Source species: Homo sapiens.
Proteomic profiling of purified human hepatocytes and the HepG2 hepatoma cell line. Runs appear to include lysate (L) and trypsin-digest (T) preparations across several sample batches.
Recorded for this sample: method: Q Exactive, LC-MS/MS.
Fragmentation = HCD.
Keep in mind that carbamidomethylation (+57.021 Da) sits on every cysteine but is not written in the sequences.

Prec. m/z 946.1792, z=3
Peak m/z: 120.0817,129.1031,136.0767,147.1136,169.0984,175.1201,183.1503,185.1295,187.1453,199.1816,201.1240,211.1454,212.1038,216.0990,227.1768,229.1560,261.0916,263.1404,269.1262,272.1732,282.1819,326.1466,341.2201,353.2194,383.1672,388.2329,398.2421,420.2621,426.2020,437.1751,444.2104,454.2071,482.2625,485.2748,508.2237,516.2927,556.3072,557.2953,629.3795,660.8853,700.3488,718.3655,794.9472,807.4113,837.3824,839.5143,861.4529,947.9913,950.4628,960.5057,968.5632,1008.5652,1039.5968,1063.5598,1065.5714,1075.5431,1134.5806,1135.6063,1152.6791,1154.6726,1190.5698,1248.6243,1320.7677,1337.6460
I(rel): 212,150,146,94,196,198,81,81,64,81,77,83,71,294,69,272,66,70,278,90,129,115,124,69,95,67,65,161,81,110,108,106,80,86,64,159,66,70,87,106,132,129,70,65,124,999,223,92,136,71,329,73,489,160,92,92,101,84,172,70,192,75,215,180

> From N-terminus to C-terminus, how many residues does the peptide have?
It contains 27 residues.

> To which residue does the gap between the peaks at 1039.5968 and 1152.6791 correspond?
Spacing 113.0823 -> leucine or isoleucine (L/I), residue mass 113.0841.

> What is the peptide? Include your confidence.
KMEYDGILIAGGPGNPALAEPLIQNVR
Probability: 0.99

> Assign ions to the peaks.
- 136.0767: imm. Y
- 169.0984: int PA
- 175.1201: y1
- 183.1503: int PL-CO
- 185.1295: int IA
- 199.1816: int IL-CO
- 211.1454: int PL
- 212.1038: int NP
- 227.1768: int IL
- 261.0916: int ME
- 269.1262: int PGN
- 282.1819: int PAL
- 326.1466: int GPGN
- 353.2194: int PALA
- 388.2329: y3
- 420.2621: y7²⁺
- 482.2625: int PALAE
- 516.2927: y4
- 629.3795: y5
- 660.8853: y12²⁺
- 794.9472: y15²⁺
- 807.4113: b16²⁺
- 837.3824: b7
- 839.5143: y7
- 950.4628: b8
- 968.5632: y8
- 1039.5968: y9
- 1063.5598: b9
- 1134.5806: b10
- 1152.6791: y10
- 1248.6243: b12
- 1320.7677: y12

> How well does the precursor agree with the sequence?
Theory gives m/z 946.1724; the error is then +7.2 ppm.

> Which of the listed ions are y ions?
y1, y3, y4, y5, y7, y8, y9, y10, y12 and y15.

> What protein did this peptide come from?
Carbamoyl-phosphate synthase [ammonia], mitochondrial (CPS1, P31327), residues 253 to 279.